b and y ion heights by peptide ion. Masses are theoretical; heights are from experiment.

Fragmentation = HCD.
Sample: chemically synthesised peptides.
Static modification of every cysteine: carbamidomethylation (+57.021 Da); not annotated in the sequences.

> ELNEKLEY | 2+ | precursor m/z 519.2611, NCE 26
-----
mz=908.47 int=300 (y7)
mz=856.44 int=2600 (b7)
mz=795.39 int=5698 (y6)
mz=727.40 int=900 (b6)
mz=681.35 int=1800 (y5)
mz=614.31 int=1700 (b5)
mz=552.30 int=2099 (y4)
mz=486.22 int=100 (b4)
mz=454.74 int=400 (y7^2)
mz=428.72 int=100 (b7^2)
mz=424.21 int=300 (y3)
mz=398.20 int=800 (y6^2)
mz=357.18 int=100 (b3)
mz=311.12 int=600 (y2)
mz=243.13 int=1999 (b2)
mz=182.08 int=9999 (y1)
-----

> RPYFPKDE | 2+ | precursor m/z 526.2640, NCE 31
-----
mz=904.47 int=400 (b7)
mz=895.42 int=300 (y7)
mz=789.44 int=2600 (b6)
mz=661.35 int=400 (b5)
mz=635.30 int=400 (y5)
mz=564.29 int=9999 (b4)
mz=488.24 int=1899 (y4)
mz=452.74 int=3899 (b7^2)
mz=417.22 int=1999 (b3)
mz=391.18 int=800 (y3)
mz=263.09 int=2300 (y2)
mz=254.16 int=300 (b2)
mz=148.06 int=700 (y1)
-----

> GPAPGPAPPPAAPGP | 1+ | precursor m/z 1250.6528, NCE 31
-----
mz=1135.59 int=200 (b14)
mz=1025.54 int=2400 (y12)
mz=981.52 int=3200 (b12)
mz=910.48 int=1100 (b11)
mz=871.47 int=200 (y10)
mz=742.39 int=600 (b9)
mz=703.38 int=9999 (y8)
mz=645.34 int=600 (b8)
mz=606.32 int=1899 (y7)
mz=548.28 int=900 (b7)
mz=509.27 int=400 (y6)
mz=323.17 int=1000 (b4)
mz=270.14 int=600 (y3)
-----

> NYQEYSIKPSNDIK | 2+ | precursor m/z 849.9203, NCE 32
-----
mz=1439.64 int=1000 (b12)
mz=1421.73 int=700 (y12)
mz=1293.67 int=2099 (y11)
mz=1164.63 int=2800 (y10)
mz=1001.56 int=3100 (y9)
mz=914.53 int=1300 (y8)
mz=801.45 int=3601 (y7)
mz=792.90 int=600 (y13^2)
mz=785.31 int=400 (b6)
mz=711.37 int=800 (y12^2)
mz=698.28 int=300 (b5)
mz=673.35 int=9999 (y6)
mz=647.34 int=200 (y11^2)
mz=582.82 int=400 (y10^2)
mz=576.30 int=700 (y5)
mz=535.21 int=2099 (b4)
mz=501.28 int=100 (y9^2)
mz=489.27 int=300 (y4)
mz=457.77 int=100 (y8^2)
mz=406.17 int=3401 (b3)
mz=375.22 int=400 (y3)
mz=278.11 int=1999 (b2)
mz=260.20 int=2900 (y2)
mz=147.11 int=2199 (y1)
-----

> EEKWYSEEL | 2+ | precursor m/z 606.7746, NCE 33
-----
mz=1081.45 int=658 (b8)
mz=954.46 int=1316 (y7)
mz=952.40 int=1184 (b7)
mz=823.36 int=1578 (b6)
mz=736.33 int=1578 (b5)
mz=573.27 int=2106 (b4)
mz=387.19 int=526 (b3)
mz=261.14 int=1053 (y2)
mz=259.09 int=1842 (b2)
mz=132.10 int=9999 (y1)
-----